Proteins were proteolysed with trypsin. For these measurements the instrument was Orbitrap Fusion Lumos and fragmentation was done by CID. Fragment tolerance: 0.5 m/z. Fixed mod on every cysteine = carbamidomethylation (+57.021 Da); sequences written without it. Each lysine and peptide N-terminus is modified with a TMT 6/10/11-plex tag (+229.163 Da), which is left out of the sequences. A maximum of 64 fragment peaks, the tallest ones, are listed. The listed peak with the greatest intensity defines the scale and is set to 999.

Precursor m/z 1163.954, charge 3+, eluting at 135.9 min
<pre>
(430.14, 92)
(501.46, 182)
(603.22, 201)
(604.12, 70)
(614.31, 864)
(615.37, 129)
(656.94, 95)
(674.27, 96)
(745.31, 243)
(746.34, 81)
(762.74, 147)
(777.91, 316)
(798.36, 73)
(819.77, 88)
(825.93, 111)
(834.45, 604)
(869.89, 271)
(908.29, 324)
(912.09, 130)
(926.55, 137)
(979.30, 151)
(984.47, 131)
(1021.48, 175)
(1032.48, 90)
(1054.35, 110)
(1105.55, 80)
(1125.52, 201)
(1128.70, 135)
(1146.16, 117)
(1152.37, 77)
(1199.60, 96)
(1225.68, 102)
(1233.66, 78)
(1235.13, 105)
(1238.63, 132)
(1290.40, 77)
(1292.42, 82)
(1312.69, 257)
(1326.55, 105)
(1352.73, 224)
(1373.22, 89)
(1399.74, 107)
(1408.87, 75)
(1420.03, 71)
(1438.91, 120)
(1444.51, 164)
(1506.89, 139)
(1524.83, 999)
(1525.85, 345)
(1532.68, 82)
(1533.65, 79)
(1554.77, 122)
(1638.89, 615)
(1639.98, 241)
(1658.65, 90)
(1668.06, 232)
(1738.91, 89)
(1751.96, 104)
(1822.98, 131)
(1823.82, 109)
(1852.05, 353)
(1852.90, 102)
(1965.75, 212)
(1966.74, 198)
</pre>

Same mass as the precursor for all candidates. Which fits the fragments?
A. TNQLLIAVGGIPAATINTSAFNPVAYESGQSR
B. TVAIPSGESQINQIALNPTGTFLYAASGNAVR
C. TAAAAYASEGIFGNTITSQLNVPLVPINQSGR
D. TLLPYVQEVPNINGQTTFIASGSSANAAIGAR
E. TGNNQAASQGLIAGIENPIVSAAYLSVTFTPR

It's B: TVAIPSGESQINQIALNPTGTFLYAASGNAVR. b and y ions matched in the spectrum: 3 for A, 28 for B, 3 for C, 1 for D and 6 for E.

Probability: 0.99
Peak identities: 430.14 (b2) | 501.46 (b3) | 603.22 (y6) | 604.12 (y6 13C) | 614.31 (b4) | 615.37 (b4 13C) | 674.27 (y7) | 745.31 (y8) | 746.34 (y8 13C) | 777.91 (b13²⁺) | 798.36 (b6) | 819.77 (y16²⁺) | 834.45 (b14²⁺) | 908.29 (y9) | 912.09 (y18²⁺) | 926.55 (b16²⁺) | 984.47 (b8) | 1021.48 (y10) | 1032.48 (y20²⁺ or b18²⁺) | 1146.16 (y22²⁺) | 1152.37 (b21-H2O²⁺) | 1199.60 (b10) | 1235.13 (b22²⁺) | 1312.69 (b11) | 1326.55 (y13) | 1373.22 (b24²⁺) | 1399.74 (b25-H2O²⁺) | 1438.91 (y28²⁺) | 1444.51 (b26²⁺) | 1524.83 (y15) | 1525.85 (y15 13C) | 1554.77 (b13) | 1638.89 (y16) | 1639.98 (y16 13C) | 1658.65 (b31²⁺) | 1668.06 (b14) | 1738.91 (b15) | 1751.96 (y17) | 1822.98 (y18) | 1823.82 (y18 13C) | 1852.05 (b16) | 1852.90 (b16 13C)